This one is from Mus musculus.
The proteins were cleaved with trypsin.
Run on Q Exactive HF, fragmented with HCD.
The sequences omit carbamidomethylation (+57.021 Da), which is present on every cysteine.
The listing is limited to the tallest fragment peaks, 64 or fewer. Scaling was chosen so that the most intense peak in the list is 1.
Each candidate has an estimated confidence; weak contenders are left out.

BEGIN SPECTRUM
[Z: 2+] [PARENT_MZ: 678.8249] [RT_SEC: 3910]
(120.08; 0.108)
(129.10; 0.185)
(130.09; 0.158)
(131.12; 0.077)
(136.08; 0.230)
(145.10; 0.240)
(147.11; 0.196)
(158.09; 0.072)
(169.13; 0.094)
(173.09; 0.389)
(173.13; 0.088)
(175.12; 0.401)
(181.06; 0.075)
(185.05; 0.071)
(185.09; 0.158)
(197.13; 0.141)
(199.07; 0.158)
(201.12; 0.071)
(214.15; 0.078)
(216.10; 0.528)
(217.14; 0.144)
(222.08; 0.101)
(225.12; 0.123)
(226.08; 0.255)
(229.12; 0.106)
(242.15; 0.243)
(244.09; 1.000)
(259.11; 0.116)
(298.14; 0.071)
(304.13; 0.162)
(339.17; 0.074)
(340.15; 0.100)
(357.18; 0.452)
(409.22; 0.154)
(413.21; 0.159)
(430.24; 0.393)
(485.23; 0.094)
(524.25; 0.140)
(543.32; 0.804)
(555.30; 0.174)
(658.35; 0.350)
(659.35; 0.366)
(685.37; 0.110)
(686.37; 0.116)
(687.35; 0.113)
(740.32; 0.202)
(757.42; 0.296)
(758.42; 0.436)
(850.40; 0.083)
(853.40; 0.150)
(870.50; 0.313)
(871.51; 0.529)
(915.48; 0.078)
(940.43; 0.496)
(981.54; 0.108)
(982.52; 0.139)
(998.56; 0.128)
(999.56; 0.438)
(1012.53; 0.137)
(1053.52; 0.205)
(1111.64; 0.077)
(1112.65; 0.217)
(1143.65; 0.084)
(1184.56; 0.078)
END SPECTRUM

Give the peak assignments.
  175.12 y1 +R
  409.22 y3 +SF
  524.25 y4 +D
  740.32 y6 +TD
  853.40 y7 +L
  940.43 y8 +S
  1053.52 y9 +L
  1184.56 y10 +M
  173.09 b2 +TA
  304.13 b3 +M
  158.09 y1-NH3
  145.10 a2
  120.08 immonium F

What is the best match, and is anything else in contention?
TAMLSLTDDSFR
Chance of being right: 99%
Runners-up: nothing close
Looks chimeric with: NELQLVDLPTGR, 2+, precursor 677.87. Ions: b2 244.09, b3 357.18, y4 430.24, b4 485.23, y5 543.32, y6 658.35, y7 757.42, y8 870.50, y9 998.56, y10 1111.64